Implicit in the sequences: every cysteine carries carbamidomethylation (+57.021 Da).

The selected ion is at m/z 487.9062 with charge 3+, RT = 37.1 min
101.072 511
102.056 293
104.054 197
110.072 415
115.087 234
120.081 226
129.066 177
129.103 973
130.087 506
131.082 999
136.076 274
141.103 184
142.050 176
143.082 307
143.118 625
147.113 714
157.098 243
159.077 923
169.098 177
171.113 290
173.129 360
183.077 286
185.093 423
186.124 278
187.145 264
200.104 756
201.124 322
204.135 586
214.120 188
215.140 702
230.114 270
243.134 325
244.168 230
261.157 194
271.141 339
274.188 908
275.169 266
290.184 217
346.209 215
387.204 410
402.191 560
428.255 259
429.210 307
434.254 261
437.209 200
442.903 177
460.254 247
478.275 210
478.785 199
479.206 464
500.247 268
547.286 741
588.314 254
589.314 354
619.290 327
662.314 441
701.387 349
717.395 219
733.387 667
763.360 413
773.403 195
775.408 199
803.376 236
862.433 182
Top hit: SAAQAAAQTN[Deamidated]SNAAGK
Confidence in the match: 99%
Error: +7.7 ppm
Matched intensity: 43%
Cleavages seen: 12 of 15
From protein: SERPINE1 mRNA-binding protein 1 (SERBP1, Q8NC51)
Location: 53-68
Taxon: Homo sapiens
Residues the ladder does not order: S1-A2, Q4-A5, A7-Q8
Ions assigned: 147.113 is y1 | 204.135 is y2 | 275.169 is y3 | 346.209 is y4 | 460.254 is y5 | 547.286 is y6 | 662.314 is y7 | 763.360 is y8 | 159.077 is b2 | 230.114 is b3 | 429.210 is b5 | 500.247 is b6 | 129.103 is y1-H2O | 130.087 is y1-NH3 | 186.124 is y2-H2O | 437.209 is y9-H2O++ | 131.082 is a2 | 200.104 is AAG internal | 214.120 is AAA internal | 271.141 is AAQ internal | 101.072 is Imm-Q

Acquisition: The biological source of the sample is Homo sapiens. The sample: material: colorectal tissue, microdissected cells (FFPE); clinical group: cancer. Proteolytic enzyme: trypsin. Fragmentation by HCD.